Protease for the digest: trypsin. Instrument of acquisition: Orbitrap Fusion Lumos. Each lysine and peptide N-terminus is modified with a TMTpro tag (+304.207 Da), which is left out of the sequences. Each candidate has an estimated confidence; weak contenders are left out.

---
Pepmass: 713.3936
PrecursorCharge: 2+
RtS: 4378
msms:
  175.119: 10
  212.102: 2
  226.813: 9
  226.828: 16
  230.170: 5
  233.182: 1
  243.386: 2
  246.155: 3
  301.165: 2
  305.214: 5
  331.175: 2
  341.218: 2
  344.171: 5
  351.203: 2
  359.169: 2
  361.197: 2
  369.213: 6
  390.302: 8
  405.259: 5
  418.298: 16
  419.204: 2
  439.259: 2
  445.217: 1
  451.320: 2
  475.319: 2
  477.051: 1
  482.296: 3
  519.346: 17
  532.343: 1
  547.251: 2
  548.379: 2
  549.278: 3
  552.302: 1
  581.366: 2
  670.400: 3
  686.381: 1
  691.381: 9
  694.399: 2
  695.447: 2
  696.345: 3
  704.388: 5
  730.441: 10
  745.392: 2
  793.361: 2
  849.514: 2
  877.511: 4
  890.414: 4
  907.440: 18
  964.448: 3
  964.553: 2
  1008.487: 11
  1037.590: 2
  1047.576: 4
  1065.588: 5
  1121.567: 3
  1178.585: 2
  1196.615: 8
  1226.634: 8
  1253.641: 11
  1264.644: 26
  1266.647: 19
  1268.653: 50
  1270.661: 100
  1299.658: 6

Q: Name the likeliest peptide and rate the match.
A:
- LTPNFSTWR - high

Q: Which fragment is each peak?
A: 175.119 -> y1 | 305.214 -> intact tag | 344.171 -> y2-NH3 | 359.169 -> int PNF | 361.197 -> y2 | 390.302 -> a1 | 418.298 -> b1 | 445.217 -> y3-NH3 | 519.346 -> b2 | 547.251 -> int PNFST | 549.278 -> y4 | 696.345 -> y5 | 704.388 -> prec-H2O(2+) | 730.441 -> b4 | 793.361 -> y6-NH3 | 849.514 -> a5 | 877.511 -> b5 | 890.414 -> y7-NH3 | 907.440 -> y7 | 1008.487 -> y8 | 1037.590 -> a7 | 1047.576 -> b7-H2O | 1065.588 -> b7

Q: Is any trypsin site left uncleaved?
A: None.

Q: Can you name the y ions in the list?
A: y1, y2, y4, y5, y7 and y8.

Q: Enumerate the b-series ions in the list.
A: b1, b2, b4, b5 and b7.

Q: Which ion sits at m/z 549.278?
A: The peak at m/z 549.278 is the ion y4, which here means the last 4 residues (STWR), charge 1+.